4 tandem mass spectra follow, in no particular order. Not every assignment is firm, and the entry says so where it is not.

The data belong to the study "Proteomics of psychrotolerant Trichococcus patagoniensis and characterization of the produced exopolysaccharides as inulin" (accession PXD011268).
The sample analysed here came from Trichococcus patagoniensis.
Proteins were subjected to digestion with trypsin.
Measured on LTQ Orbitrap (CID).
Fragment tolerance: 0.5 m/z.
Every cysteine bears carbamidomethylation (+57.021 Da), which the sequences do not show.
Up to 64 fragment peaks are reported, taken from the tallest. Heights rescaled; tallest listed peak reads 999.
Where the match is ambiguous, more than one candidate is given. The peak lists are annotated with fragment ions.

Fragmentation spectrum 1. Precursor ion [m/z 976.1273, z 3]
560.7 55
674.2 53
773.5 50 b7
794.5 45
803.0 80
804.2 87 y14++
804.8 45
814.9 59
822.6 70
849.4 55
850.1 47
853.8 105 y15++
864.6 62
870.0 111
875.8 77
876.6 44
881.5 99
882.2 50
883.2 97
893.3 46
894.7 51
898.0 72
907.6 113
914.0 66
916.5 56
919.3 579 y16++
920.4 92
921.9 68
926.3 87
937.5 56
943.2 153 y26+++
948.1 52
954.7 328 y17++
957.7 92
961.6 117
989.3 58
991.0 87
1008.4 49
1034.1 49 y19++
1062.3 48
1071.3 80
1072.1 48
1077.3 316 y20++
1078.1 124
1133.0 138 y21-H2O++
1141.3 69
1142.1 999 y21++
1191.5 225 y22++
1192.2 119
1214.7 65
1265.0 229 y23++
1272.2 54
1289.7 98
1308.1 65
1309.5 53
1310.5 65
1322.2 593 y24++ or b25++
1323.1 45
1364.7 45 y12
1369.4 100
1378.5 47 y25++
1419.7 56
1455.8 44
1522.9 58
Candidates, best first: {"VAINM(ox)VESSAAMVNEEDMLGALM(ox)FGHK": "75%", "VAINM(ox)VESSAAMVNEEDM(ox)LGALMFGHK": "25%"}
Source protein: Polyribonucleotide nucleotidyltransferase (pnp, A0A2T5IRH4) | Observed mass: 2925.360 Da

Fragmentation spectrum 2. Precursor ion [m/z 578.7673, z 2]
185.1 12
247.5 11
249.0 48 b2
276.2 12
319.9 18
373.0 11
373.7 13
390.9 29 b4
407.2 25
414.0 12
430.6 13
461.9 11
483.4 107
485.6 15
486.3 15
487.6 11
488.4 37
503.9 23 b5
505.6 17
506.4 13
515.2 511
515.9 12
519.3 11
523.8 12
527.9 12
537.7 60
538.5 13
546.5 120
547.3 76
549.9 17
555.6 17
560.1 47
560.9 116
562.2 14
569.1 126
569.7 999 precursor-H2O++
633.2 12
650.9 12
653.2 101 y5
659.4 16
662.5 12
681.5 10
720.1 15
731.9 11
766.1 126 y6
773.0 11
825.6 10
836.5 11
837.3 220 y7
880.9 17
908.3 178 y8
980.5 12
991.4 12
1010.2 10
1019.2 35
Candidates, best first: {"M(ox)TAAIM(ox)TEEK": "99%"}
Modifications: oxidation on M1 and oxidation on M6 | Chemical formula: C46H81N11O19S2 | Precursor mass error: +4.2 ppm | Source protein: Polyribonucleotide nucleotidyltransferase (pnp, A0A2T5IRH4) | Observed mass: 1155.520 Da | Order not fixed by the main ion series: M1-T2, M6-K10

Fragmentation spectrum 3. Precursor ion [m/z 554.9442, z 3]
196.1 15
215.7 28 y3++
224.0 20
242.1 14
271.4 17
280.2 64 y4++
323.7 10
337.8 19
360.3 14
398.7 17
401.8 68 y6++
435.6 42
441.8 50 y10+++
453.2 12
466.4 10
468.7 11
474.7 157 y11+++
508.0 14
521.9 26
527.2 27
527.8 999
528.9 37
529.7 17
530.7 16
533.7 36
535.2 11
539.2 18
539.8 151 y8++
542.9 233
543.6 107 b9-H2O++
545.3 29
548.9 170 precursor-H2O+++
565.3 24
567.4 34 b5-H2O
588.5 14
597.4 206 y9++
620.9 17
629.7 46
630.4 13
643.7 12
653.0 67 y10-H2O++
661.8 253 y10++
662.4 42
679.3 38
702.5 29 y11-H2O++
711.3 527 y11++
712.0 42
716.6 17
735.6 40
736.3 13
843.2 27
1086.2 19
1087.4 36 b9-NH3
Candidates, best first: {"QIVEDM(ox)EKDEVRR": "99%"}
Modifications: oxidation on M6 | Chemical formula: C67H115N21O26S | Precursor mass error: +3.9 ppm | Source protein: Polyribonucleotide nucleotidyltransferase (pnp, A0A2T5IRH4) | Observed mass: 1661.811 Da | Order not fixed by the main ion series: Q1-I2, M6-E7, K8-D9, V11-R13

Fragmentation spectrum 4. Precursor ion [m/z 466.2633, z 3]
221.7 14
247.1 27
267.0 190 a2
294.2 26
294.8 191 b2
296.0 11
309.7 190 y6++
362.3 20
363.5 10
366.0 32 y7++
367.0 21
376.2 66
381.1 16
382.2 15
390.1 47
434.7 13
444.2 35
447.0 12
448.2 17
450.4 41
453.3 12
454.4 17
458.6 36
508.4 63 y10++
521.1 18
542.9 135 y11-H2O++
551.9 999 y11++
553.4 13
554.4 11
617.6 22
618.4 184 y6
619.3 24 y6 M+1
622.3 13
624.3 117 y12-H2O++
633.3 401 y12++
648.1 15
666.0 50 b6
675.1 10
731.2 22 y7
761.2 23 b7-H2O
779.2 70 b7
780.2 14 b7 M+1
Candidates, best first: {"MYSVGKIPGGFIK": "99%"}
Modifications: none | Chemical formula: C66H105N15O16S | Precursor mass error: +6.9 ppm | Source protein: Polyribonucleotide nucleotidyltransferase (pnp, A0A2T5IRH4) | Observed mass: 1395.768 Da | Order not fixed by the main ion series: V4-K6, P8-K13